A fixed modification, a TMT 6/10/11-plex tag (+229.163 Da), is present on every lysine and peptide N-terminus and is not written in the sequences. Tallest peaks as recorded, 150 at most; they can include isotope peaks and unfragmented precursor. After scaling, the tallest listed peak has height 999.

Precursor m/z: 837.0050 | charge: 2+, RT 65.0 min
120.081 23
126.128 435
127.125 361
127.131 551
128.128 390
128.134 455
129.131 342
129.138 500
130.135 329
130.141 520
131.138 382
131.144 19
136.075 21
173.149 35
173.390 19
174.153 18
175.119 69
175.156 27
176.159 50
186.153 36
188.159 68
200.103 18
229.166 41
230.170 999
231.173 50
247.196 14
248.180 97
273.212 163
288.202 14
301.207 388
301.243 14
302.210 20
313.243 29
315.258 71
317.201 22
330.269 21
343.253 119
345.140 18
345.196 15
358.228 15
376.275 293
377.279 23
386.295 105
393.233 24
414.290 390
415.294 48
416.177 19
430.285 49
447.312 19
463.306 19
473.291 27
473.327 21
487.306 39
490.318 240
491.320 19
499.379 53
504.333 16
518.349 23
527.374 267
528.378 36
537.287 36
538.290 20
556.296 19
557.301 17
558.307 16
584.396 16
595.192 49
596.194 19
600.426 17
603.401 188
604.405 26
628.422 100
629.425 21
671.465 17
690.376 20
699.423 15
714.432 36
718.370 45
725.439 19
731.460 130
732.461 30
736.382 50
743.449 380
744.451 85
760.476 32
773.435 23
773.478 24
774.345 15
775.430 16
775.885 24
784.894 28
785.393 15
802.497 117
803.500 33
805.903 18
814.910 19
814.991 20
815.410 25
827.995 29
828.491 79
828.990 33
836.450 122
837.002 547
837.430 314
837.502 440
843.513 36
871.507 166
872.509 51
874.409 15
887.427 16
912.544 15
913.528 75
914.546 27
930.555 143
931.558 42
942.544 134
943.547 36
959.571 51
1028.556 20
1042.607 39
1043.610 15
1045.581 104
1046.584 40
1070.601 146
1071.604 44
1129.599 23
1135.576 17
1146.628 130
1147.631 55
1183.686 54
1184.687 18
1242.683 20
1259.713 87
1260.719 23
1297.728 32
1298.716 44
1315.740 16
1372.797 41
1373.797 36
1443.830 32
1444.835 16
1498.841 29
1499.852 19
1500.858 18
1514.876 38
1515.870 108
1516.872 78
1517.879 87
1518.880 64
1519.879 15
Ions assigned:
126.13	reporter ion
127.13	reporter ion
127.13	reporter ion
128.13	reporter ion
128.13	reporter ion
129.13	reporter ion
129.14	reporter ion
130.14	reporter ion
130.14	reporter ion
131.14	reporter ion
131.14	reporter ion
200.10	internal QA
230.17	tag ion
231.17	tag ion M+1
273.21	a(1)
301.21	b(1)
302.21	b(1) M+1
345.14	internal TDQ
376.28	y(1)
377.28	y(1) M+1
386.30	a(2)
414.29	b(2)
415.29	b(2) M+1
416.18	internal TDQA
473.29	y(2)-NH3
490.32	y(2)
491.32	y(2) M+1
499.38	a(3)
527.37	b(3)
528.38	b(3) M+1
600.43	a(4)
603.40	y(3)
604.41	y(3) M+1
628.42	b(4)
629.43	b(4) M+1
714.43	y(4)-NH3
725.44	b(5)-H2O
731.46	y(4)
732.46	y(4) M+1
743.45	b(5)
744.45	b(5) M+1
802.50	y(5)
803.50	y(5) M+1
828.00	precursor-H2O^2+
828.49	precursor-NH3^2+
828.99	precursor-NH3^2+ M+1
837.00	precursor^2+
837.50	precursor^2+ M+1
843.51	a(6)
871.51	b(6)
872.51	b(6) M+1
913.53	y(6)-NH3
914.55	a(7)
930.56	y(6)
931.56	y(6) M+1
942.54	b(7)
943.55	b(7) M+1
1028.56	y(7)-NH3
1042.61	a(8)
1043.61	a(8) M+1
1045.58	y(7)
1046.58	y(7) M+1
1070.60	b(8)
1071.60	b(8) M+1
1129.60	y(8)-NH3
1146.63	y(8)
1147.63	y(8) M+1
1183.69	b(9)
1184.69	b(9) M+1
1242.68	y(9)-NH3
1259.71	y(9)
1260.72	y(9) M+1
1297.73	b(10)
1372.80	y(10)
1373.80	y(10) M+1
Rank 1: ALLTDQAQLNK, probability 99%
Modifications: only the fixed ones | Calculated mass: 1671.9925 Da | Mass error: +1.8 ppm | Intensity explained: 81% | Bond coverage: 10 of 10 | From protein: DENN domain-containing protein Crag (Crag, Q9W3D3) | Position in protein: 1555-1565 | Organism: Drosophila melanogaster | Neutral mass: 1671.995 Da

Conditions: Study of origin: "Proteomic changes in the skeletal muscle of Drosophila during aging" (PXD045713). The sample analysed here came from Drosophila melanogaster. Sample details: run type: fraction series; strain: w1118; material: thorax (skeletal muscle), male; mixed conditions: age 1 week and 8 weeks; fraction: 1. Proteins were digested with trypsin. Fragmentation was carried out by HCD, with Orbitrap Fusion as the instrument.